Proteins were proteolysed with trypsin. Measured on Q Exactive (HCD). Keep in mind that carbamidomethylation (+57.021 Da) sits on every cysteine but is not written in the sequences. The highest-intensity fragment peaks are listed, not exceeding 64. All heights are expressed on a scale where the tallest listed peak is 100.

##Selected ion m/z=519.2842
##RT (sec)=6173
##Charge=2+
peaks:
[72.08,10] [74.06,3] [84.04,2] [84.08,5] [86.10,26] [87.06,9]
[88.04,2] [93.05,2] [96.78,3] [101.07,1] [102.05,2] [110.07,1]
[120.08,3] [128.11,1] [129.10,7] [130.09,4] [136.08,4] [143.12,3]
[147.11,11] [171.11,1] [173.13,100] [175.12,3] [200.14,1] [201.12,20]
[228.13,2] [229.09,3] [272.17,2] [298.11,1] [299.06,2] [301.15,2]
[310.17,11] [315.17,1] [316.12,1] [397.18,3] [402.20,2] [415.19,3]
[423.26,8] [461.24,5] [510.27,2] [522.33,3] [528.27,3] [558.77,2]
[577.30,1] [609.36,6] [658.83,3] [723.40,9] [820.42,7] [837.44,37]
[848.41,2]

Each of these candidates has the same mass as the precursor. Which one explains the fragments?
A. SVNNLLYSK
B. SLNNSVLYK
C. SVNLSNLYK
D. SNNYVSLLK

Select B (SLNNSVLYK).

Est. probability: 99%
Annotated peaks:
ion	m/z
imm V	72.08
imm K-NH3	84.08
imm L/I	86.10
imm N	87.06
y1-H2O+	129.10
y1-NH3+	130.09
imm Y	136.08
y1+	147.11
a2+	173.13
internal LN-CO	200.14
b2+	201.12
internal LN	228.13
internal NN	229.09
internal NNS-H2O	298.11
internal NSV	301.15
y2+	310.17
b3+	315.17
internal NNS	316.12
internal NNSV	415.19
y3+	423.26
y4+	522.33
y5+	609.36
y6+	723.40
y7-NH3+	820.42
y7+	837.44